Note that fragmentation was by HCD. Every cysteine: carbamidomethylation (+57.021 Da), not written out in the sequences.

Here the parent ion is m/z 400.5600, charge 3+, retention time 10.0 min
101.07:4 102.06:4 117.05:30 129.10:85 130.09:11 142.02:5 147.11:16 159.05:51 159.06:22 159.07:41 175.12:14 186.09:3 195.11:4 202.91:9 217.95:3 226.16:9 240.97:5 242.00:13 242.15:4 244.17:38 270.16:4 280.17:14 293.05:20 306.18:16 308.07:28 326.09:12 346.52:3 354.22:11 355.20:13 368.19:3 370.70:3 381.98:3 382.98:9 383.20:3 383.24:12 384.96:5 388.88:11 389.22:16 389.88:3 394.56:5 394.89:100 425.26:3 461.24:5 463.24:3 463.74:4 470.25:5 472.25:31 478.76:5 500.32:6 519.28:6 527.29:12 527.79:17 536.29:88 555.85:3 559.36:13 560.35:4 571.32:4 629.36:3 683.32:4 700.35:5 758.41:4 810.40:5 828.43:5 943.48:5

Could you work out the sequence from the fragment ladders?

The precursor ion (m/z 400.5600, charge 3+) has a neutral mass of 1198.658 Da.

y ladder (C-terminus first), start = water + proton (19.018):
y1 147.11: +128.09 = K
y2 244.17: +97.06 = P
y4 500.32: +256.15 = a gap that fits K + Q (order open)
y5 629.36: +129.04 = E
y6 758.41: +129.05 = E
y8 943.48: +185.07 = a gap that fits A + N, or G + Q (order open)
End of the y ladder to MH+: 256.19 = possibly K + K

Together the steps give [256.19][185.07]EE[256.15]PK, with each open stretch written as its mass.

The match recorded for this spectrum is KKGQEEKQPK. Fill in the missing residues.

256.19: KK, 256.190 by calculation
185.07: GQ, 185.080 by calculation
256.15: KQ, 256.154 by calculation
The peptide's calculated mass is 1198.667 Da.

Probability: 90%
Marked peaks: 101.07 (imm Q) | 102.06 (imm E) | 129.10 (b2^2) | 130.09 (y1-NH3) | 147.11 (y1) | 186.09 (int GQ) | 226.16 (y2-H2O) | 242.15 (y4-NH3^2) | 244.17 (y2) | 306.18 (y5-H2O^2) | 354.22 (y3-H2O) | 355.20 (y3-NH3) | 370.70 (y6-H2O^2) | 394.56 (precursor-H2O^3) | 394.89 (precursor-NH3^3) | 463.24 (y8-H2O^2) | 463.74 (y8-NH3^2) | 470.25 (b8-NH3^2) | 472.25 (y8^2) | 478.76 (b8^2) | 500.32 (y4) | 527.29 (b9^2) | 536.29 (y9^2) | 571.32 (b5) | 629.36 (y5) | 758.41 (y6) | 943.48 (y8)